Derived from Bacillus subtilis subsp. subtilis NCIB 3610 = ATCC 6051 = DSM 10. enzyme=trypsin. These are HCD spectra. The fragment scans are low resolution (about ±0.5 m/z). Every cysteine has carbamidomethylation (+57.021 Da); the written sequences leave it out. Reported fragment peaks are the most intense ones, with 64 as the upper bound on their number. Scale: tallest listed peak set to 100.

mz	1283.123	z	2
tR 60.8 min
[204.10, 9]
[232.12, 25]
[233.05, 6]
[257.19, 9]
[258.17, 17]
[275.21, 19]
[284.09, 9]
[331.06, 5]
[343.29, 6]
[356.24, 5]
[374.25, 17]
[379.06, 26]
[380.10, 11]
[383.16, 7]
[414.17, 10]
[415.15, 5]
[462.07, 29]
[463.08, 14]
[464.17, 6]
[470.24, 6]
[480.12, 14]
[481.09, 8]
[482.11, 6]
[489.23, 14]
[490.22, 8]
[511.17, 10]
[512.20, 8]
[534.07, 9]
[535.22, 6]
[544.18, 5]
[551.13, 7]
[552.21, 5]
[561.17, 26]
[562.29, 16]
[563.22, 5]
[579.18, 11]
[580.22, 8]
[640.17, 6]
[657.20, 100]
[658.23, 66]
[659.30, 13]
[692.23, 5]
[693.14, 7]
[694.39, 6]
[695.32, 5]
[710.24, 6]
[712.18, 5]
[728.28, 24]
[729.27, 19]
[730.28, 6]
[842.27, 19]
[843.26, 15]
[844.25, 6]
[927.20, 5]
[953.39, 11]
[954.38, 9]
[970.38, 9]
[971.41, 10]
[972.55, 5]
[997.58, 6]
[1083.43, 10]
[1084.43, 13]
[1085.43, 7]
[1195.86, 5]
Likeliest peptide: CAFTVMTDSLLDQLQNAPADVQK [0.99]
PTMs: only the fixed ones
Molecular formula: C109H177N29O38S2
Calculated monoisotopic mass: 2564.2251 Da
Share of listed intensity explained: 51%
Bonds covered: 12 of 22
Species: Bacillus subtilis
Measured neutral mass: 2564.231 Da
Assigned peaks: 275.21: y2, 374.25: y3, 489.23: y4, 657.20: y6, 728.28: y7, 842.27: y8, 970.38: y9, 1083.43: y10, 232.12: b2, 379.06: b3, 480.12: b4, 579.18: b5, 257.19: y2-H2O, 258.17: y2-NH3, 356.24: y3-H2O, 640.17: y6-NH3, 953.39: y9-NH3, 462.07: b4-H2O, 561.17: b5-H2O, 692.23: b6-H2O, 204.10: a2, 551.13: a5